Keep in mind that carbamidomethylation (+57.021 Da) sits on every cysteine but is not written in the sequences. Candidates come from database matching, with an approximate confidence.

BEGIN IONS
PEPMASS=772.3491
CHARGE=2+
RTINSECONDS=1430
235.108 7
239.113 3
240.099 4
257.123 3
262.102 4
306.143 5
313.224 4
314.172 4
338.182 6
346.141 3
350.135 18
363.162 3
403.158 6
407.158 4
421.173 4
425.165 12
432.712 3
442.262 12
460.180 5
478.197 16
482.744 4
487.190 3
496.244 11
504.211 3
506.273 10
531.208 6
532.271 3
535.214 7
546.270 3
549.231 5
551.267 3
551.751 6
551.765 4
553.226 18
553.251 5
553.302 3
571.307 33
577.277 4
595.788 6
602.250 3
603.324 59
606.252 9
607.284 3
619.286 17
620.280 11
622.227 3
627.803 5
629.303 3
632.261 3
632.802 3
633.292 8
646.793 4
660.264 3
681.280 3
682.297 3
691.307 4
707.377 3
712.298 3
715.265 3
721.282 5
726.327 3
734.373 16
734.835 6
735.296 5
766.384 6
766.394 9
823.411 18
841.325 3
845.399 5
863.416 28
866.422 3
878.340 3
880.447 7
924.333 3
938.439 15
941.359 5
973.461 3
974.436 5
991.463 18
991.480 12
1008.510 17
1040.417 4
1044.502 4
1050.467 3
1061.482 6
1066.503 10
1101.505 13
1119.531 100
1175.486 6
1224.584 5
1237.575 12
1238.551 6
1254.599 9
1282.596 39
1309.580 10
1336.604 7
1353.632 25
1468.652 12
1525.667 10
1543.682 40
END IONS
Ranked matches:
- KLAEEYEQQYADG (99%)
Formula: C67H98N16O26
Calculated mass: 1542.6838 Da
Backbone bonds with an ion: 10 of 12
Protein match: DNA-directed RNA polymerase subunit beta' (rpoC, Q9AAU1)
Species: Caulobacter vibrioides
Observed mass: 1542.684 Da
Termini: one end was not made by the enzyme
Order not fixed by the main ion series: K1-A3
Ion assignments:
- 262.102: y3 +ADG
- 425.165: y4 +Y
- 553.226: y5 +Q
- 681.280: y6 +Q
- 313.224: b3 +KLA
- 442.262: b4 +E
- 571.307: b5 +E
- 734.373: b6 +Y
- 863.416: b7 +E
- 991.480: b8 +Q
- 496.244: b8^2
- 1119.531: b9 +Q
- 1282.596: b10 +Y
- 1353.632: b11 +A
- 1468.652: b12 +D
- 734.835: b12^2
- 407.158: y4-H2O
- 535.214: y5-H2O
- 553.302: b5-H2O
- 845.399: b7-H2O
- 973.461: b8-H2O
- 974.436: b8-NH3
- 1101.505: b9-H2O
- 551.267: b9-H2O^2
- 551.751: b9-NH3^2
- 632.802: b10-H2O^2
- 633.292: b10-NH3^2
- 1336.604: b11-NH3
- 726.327: b12-NH3^2
- 1254.599: a10
- 1543.682: parent
- 235.108: int. YA
- 257.123: int. QQ
- 314.172: int. LAE
- 350.135: int. YAD
- 403.158: int. YEQ-H2O
- 421.173: int. YEQ
- 478.197: int. QYAD
- 549.231: int. YEQQ
- 551.765: b9-H2O^2 13C

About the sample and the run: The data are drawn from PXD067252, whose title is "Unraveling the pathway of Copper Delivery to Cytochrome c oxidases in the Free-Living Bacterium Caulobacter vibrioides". The sample was obtained from Caulobacter vibrioides NA1000. Proteins were subjected to digestion with trypsin. Spectrometer: timsTOF Pro.